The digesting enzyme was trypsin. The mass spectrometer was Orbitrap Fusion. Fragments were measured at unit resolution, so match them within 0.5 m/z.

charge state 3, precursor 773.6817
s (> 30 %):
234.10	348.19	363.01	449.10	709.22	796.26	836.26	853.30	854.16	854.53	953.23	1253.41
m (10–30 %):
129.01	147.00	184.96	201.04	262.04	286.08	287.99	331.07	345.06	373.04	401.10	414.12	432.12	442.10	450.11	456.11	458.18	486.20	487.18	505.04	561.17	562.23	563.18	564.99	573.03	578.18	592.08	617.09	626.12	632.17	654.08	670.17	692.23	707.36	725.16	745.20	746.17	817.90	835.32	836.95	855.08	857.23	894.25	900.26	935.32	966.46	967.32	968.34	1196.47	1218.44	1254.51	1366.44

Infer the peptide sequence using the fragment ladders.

Given a precursor m/z of 773.6817 and a charge of 3+, the neutral mass equals 2318.023 Da.

y series (read from the C-terminus; start 19.018, water plus a proton):
y1 147.00: +127.98 = K/Q
y2 234.10: +87.10 = S
y3 348.19: +114.09 = N
y4 449.10: +100.91 = T
y5 562.23: +113.13 = L/I
y6 709.22: +146.99 = F
y7 796.26: +87.04 = S
y8 853.30: +57.04 = G
y9 966.46: +113.16 = L/I
y11 1196.47: +230.01 = a gap, perhaps D + D, or E + T, or M + V
y12 1253.41: +56.94 = G
y13 1366.44: +113.03 = L/I
Last y ion to MH+: 952.59 = a stretch that the mass alone does not identify

b series, reading in from the N-terminus, initial value a proton (1.007):
b2 262.04: +261.03 = a gap, perhaps C(+57.02) + T, or F + N, or M(+15.99) + N
b3 363.01: +100.97 = T
b5 654.08: +291.07 = a gap, perhaps C(+57.02) + M, or K/Q + Y
b6 725.16: +71.08 = A
b8 953.23: +228.07 = a gap, perhaps D + L/I, or E + V, or M + P, or N + N

The steps fix <261.03>T<291.07>A<228.07>LG<230.01>LGSFLTNS(K/Q), where a mass stands for residues that they leave open. L is written for L/I.

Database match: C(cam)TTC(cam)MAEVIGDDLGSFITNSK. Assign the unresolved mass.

C(cam)T accounts for the 261.03 gap (calc. 261.078).
C(cam)M accounts for the 291.07 gap (calc. 291.071).
EV accounts for the 228.07 gap (calc. 228.111).
DD accounts for the 230.01 gap (calc. 230.054).
Whole peptide: calculated 2318.023 Da, measured 2318.023.

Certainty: 0.99
Labelled peaks: 129.01 y1-H2O+, 147.00 y1+, 234.10 y2+, 262.04 b2+, 331.07 y3-NH3+, 345.06 b3-H2O+, 348.19 y3+, 363.01 b3+, 432.12 y4-NH3+, 449.10 y4+, 450.11 y4+ 13C, 505.04 b4-H2O+, 562.23 y5+, 626.12 a5+, 654.08 b5+, 692.23 y6-NH3+, 709.22 y6+, 725.16 b6+, 796.26 y7+, 835.32 y8-H2O+, 836.26 y8-NH3+ or b7-H2O+, 853.30 y8+, 953.23 b8+, 966.46 y9+, 1196.47 y11+, 1253.41 y12+, 1254.51 y12+ 13C, 1366.44 y13+